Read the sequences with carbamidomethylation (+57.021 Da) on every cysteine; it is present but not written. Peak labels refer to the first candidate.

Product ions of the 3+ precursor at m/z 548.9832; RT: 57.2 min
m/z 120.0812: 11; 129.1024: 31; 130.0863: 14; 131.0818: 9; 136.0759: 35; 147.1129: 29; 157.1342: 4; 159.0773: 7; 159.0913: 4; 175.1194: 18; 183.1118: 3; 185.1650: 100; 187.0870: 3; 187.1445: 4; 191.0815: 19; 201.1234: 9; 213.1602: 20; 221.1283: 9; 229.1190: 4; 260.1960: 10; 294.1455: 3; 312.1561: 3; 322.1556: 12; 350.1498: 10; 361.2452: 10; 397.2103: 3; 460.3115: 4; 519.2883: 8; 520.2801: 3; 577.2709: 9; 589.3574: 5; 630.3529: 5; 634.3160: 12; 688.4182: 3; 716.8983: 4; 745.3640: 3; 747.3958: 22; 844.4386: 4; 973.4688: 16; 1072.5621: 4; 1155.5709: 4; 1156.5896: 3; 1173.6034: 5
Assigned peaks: 185.17: a2; 129.10: y1-H2O; 147.11: y1; 213.16: b2; 130.09: y1-NH3; 120.08: Imm-F; 260.20: y2; 361.25: y3; 201.12: VT internal; 589.36: y5; 229.12: VE internal; 716.90: y13²⁺; 460.31: y4; 397.21: PAVE internal; 520.28: b10-NH3²⁺; 183.11: VT-H2O internal; 688.42: y6
Peptide candidates:
* LVTFGRDPAVEVTIK [99%]
Mods: none; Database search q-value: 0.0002; Order not shown by the fragments: L1-V2, T3-A9

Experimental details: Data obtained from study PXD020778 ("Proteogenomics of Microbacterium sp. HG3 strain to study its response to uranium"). Origin (species): Microbacterium sp. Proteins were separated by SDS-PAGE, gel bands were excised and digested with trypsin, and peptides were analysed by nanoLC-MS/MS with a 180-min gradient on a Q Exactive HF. Recorded for this sample: strain: HG3. The enzyme used for digestion was trypsin. Run on Q Exactive HF.